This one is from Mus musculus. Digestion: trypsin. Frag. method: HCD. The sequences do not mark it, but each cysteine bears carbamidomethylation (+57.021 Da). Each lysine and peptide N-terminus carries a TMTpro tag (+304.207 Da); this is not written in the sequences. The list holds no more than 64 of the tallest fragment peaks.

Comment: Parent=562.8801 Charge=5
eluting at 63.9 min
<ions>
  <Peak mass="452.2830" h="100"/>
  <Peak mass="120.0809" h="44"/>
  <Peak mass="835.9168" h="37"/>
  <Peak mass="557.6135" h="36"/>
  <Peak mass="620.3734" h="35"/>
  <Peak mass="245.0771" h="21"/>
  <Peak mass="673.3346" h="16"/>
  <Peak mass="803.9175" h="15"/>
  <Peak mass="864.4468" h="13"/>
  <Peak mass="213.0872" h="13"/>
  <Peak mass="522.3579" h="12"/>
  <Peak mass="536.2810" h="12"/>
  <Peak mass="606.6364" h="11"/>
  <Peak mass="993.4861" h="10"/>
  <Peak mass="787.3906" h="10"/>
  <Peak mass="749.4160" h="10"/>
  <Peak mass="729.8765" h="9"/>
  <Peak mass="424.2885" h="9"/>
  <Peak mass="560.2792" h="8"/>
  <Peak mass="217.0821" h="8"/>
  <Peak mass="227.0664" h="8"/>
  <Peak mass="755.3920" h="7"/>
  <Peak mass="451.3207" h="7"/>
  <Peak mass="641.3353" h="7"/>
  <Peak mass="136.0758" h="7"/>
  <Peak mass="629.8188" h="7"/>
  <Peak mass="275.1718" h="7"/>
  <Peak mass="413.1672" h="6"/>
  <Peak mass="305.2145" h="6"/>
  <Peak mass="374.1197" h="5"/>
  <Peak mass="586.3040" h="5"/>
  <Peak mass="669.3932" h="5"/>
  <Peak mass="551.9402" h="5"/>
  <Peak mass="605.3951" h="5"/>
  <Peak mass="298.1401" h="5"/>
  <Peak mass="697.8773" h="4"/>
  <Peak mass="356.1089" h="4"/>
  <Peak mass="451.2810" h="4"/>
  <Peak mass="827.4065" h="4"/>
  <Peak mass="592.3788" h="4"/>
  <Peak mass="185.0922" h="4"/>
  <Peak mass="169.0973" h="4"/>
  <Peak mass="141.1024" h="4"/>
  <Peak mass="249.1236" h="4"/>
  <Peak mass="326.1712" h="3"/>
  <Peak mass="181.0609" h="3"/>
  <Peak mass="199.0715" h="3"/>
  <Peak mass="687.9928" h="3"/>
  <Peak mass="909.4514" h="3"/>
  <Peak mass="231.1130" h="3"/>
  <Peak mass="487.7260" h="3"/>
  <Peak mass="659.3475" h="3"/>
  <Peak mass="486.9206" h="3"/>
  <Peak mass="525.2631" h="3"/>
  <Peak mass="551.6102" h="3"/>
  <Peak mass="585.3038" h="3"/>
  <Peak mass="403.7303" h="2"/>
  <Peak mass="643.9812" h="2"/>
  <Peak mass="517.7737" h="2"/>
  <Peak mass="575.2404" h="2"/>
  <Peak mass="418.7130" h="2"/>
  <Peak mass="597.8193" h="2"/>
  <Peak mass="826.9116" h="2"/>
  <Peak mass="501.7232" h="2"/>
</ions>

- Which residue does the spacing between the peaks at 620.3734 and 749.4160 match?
  The distance between the peaks is 129.0426, which fits the residue mass of glutamate (E), 129.0426.

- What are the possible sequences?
  FPAEDEFPDLSSHNNHM[Oxidation]AK
Conf.: 99%

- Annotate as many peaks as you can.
  120.0809 = immonium F, 141.1024 = int. PA-CO, 169.0973 = int. PA, 185.0922 = int. PD-CO, 213.0872 = int. PD, 217.0821 = int. ED-CO, 227.0664 = int. ED-H2O, 245.0771 = int. ED, 298.1401 = int. PAE, 305.2145 = tag ion, 326.1712 = int. PDL, 356.1089 = int. EDE-H2O, 374.1197 = int. EDE, 403.7303 = y_4++, 413.1672 = int. PAED, 424.2885 = a_1, 451.3207 = y_1, 452.2830 = b_1, 486.9206 = y_10+++, 517.7737 = y_6++, 522.3579 = y_2, 525.2631 = y_11+++, 557.6135 = y_12+++, 586.3040 = y_7++, 592.3788 = a_3, 597.8193 = y_8-CH4SO++, 605.3951 = y_3-CH4SO, 606.6364 = y_13+++, 620.3734 = b_3, 629.8188 = y_8++, 641.3353 = y_9-CH4SO++, 669.3932 = y_3, 673.3346 = y_9++, 687.9928 = y_15+++, 697.8773 = y_10-CH4SO++, 729.8765 = y_10++, 749.4160 = b_4, 755.3920 = y_11-CH4SO++, 787.3906 = y_11++, 803.9175 = y_12-CH4SO++, 826.9116 = y_12-H2O++, 827.4065 = y_12-NH3++, 835.9168 = y_12++, 864.4468 = b_5, 909.4514 = y_13++, 993.4861 = b_6

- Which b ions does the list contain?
  b1, b3, b4, b5 and b6.